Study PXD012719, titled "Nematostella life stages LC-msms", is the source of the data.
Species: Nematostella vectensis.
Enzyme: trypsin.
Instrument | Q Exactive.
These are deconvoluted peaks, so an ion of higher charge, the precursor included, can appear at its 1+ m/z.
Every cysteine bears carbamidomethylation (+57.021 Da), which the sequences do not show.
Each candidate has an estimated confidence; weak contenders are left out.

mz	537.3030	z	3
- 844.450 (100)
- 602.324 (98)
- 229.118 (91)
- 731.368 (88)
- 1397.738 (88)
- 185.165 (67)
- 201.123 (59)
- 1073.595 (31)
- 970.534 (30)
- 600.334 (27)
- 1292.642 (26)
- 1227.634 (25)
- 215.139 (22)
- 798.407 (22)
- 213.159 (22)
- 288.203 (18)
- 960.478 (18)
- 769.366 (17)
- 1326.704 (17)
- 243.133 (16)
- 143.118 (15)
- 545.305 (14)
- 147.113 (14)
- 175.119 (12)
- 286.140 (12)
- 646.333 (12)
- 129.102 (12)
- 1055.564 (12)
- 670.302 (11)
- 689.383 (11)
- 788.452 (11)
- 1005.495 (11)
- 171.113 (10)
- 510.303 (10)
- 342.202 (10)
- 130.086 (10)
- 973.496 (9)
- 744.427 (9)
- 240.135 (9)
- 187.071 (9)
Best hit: VIAVAADVRDPEQVK, highly likely, 90%
Theoretical neutral mass: 1608.8835 Da
Precursor mass error: +2.3 ppm
Explained intensity: 30%
Bonds covered: 6 of 14
Peak assignments:
ion	m/z
y(1)-18	129.102
y(1)-17	130.086
y(1)	147.113
a(2)	185.165
b(2)	213.159
int. ADV	286.140
b(11)-18^2	545.305
y(5)	600.334
y(8)	970.534
y(11)	1227.634
y(12)	1326.704
y(13)	1397.738